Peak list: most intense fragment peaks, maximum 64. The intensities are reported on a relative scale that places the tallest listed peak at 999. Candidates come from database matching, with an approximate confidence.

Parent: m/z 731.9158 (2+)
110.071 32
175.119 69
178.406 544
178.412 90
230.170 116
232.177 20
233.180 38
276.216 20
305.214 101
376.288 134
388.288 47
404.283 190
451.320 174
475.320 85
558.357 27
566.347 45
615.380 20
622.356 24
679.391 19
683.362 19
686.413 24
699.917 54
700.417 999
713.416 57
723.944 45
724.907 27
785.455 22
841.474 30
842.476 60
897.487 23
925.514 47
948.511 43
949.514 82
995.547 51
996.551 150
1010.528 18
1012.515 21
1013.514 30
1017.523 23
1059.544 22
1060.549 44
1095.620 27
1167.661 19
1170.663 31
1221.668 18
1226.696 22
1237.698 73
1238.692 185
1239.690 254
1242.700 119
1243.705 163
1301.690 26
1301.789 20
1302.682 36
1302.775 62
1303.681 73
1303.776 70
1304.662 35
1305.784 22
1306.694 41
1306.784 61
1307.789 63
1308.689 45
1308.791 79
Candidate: (tmtpro)-VAM(ox)GAFDK(tmtpro)
Probability correct: 0.99
Modified residues: a TMTpro tag on the N-terminus, oxidation on M3 and a TMTpro tag on K8 | Elemental formula: C53[13C]14H109N11[15N]4O18S | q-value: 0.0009 | Observed mass: 1461.817 Da
Fragment assignments: 451.32 is y1 | 566.35 is y2 | 713.42 is y3 | 841.47 is y5 | 1059.54 is y7 | 404.28 is b1 | 475.32 is b2 | 622.36 is b3 | 897.49 is b6 | 1012.52 is b7 | 995.55 is y7-CH4SO | 558.36 is b3-CH4SO | 615.38 is b4-CH4SO | 686.41 is b5-CH4SO | 948.51 is b7-CH4SO | 376.29 is a1 | 699.92 is precursor-CH4SO++ | 305.21 is tag ion

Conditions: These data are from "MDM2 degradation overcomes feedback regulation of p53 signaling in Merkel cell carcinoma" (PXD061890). The sample material stems from Homo sapiens. The peptides result from digestion with trypsin. The fragmentation method was HCD, and the measurements were made on Orbitrap Fusion Lumos.